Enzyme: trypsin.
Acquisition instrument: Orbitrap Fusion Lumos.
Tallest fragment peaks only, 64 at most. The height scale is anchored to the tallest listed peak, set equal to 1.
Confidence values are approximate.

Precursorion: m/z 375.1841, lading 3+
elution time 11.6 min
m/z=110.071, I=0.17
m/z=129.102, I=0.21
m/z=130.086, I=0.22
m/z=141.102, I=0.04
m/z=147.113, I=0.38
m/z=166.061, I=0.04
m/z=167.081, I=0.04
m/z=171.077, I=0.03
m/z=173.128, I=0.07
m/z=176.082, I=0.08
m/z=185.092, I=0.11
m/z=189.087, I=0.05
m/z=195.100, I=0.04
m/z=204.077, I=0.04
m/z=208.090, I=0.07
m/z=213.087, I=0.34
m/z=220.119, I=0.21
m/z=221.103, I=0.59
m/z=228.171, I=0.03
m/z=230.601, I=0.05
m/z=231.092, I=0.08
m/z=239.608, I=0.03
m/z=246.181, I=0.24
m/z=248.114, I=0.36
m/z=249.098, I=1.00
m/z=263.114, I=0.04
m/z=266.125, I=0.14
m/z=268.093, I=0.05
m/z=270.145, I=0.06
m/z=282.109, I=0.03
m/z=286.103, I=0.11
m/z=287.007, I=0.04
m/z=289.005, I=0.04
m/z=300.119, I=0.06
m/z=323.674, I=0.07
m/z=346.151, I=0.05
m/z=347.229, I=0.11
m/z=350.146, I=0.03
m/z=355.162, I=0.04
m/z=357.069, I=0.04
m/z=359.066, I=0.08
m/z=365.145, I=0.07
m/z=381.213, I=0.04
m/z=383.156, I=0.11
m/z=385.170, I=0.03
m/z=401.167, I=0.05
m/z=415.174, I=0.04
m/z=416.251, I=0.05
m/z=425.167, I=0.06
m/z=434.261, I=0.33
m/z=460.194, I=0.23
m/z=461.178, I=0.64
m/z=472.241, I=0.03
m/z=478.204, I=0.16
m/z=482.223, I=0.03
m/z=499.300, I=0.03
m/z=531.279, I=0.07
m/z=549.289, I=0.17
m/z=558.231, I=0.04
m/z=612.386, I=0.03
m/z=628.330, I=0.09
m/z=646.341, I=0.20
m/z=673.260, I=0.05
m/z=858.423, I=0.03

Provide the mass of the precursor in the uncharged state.
1122.530 Da = 3 × (m/z − 1.00728).

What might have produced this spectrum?
QHPDPDSTVK
Confidence in the match: confident, 99%

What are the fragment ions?
m/z 147.113: y_1
m/z 246.181: y_2
m/z 347.229: y_3
m/z 434.261: y_4
m/z 549.289: y_5
m/z 646.341: y_6
m/z 323.674: y_6++
m/z 858.423: y_8
m/z 266.125: b_2
m/z 478.204: b_4
m/z 239.608: b_4++
m/z 129.102: y_1-H2O
m/z 130.086: y_1-NH3
m/z 228.171: y_2-H2O
m/z 416.251: y_4-H2O
m/z 531.279: y_5-H2O
m/z 628.330: y_6-H2O
m/z 248.114: b_2-H2O
m/z 249.098: b_2-NH3
m/z 346.151: b_3-NH3
m/z 460.194: b_4-H2O
m/z 461.178: b_4-NH3
m/z 230.601: b_4-H2O++
m/z 231.092: b_4-NH3++
m/z 558.231: b_5-NH3
m/z 673.260: b_6-NH3
m/z 171.077: internal ST-H2O
m/z 185.092: internal PD-CO
m/z 189.087: internal ST
m/z 213.087: internal PD
m/z 282.109: internal PDS-H2O
m/z 300.119: internal PDS
m/z 350.146: internal HPD
m/z 401.167: internal PDST
m/z 425.167: internal PDPD
m/z 110.071: imm(H)

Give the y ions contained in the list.
y1, y2, y3, y4, y5, y6 and y8.

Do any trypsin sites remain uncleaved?
Count: 0.

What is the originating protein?
Lipopolysaccharide-responsive and beige-like anchor protein (Lrba, Q9ESE1), residues 803 to 812.

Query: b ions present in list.
b2 and b4.